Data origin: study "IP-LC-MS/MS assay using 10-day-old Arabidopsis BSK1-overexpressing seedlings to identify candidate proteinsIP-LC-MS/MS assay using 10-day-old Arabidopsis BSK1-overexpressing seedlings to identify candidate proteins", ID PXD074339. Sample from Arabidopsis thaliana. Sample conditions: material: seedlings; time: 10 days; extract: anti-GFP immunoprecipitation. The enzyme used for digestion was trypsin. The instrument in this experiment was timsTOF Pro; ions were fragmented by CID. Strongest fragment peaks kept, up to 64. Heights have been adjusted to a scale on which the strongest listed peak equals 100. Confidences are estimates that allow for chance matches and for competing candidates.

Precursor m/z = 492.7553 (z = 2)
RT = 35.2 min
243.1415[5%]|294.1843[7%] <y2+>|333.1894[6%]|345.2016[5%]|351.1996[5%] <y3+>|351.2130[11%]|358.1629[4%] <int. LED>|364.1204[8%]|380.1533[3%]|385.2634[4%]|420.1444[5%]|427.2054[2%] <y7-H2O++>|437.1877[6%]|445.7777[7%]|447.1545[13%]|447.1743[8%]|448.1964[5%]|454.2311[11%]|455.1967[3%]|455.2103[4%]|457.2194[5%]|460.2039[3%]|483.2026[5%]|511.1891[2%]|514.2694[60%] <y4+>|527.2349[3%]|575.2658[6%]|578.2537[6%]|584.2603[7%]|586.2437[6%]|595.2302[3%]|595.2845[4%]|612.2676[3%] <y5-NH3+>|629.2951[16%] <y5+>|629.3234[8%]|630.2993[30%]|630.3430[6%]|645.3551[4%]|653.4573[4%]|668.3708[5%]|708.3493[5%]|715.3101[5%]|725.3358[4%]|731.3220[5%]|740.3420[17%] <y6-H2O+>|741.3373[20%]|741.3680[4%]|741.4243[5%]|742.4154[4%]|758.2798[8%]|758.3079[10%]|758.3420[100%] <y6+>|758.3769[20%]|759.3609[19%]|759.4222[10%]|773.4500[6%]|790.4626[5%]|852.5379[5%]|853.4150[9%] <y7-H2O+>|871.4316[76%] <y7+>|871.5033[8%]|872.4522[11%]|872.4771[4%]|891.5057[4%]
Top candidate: LLEDYGFK
ID confidence: 99%
Mods: none; Molecular formula: C47H69N9O14; Error: -0.4 ppm; Cleavages seen: 6 of 7; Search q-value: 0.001